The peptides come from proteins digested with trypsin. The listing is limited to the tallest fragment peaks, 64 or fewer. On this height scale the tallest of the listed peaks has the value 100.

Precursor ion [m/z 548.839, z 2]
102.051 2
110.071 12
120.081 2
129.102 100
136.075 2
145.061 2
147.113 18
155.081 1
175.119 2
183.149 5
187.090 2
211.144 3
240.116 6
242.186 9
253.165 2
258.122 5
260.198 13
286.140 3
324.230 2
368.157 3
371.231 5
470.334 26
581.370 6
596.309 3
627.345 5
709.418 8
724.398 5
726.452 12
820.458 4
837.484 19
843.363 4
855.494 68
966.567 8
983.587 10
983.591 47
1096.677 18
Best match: IKEQQPILK, probability 0.99
Mods: none
Calculated monoisotopic mass: 1095.6652 Da
Matched intensity: 78%
Observed mass: 1095.663 Da
Marked peaks:
m/z 147.113: y1
m/z 260.198: y2
m/z 470.334: y4
m/z 726.452: y6
m/z 855.494: y7
m/z 983.587: y8
m/z 242.186: b2
m/z 371.231: b3
m/z 627.345: b5
m/z 724.398: b6
m/z 837.484: b7
m/z 129.102: y1-H2O
m/z 581.370: y5-NH3
m/z 709.418: y6-NH3
m/z 966.567: y8-NH3
m/z 820.458: b7-NH3
m/z 1096.677: parent
m/z 183.149: int(PI-CO)
m/z 211.144: int(PI)
m/z 324.230: int(PIL)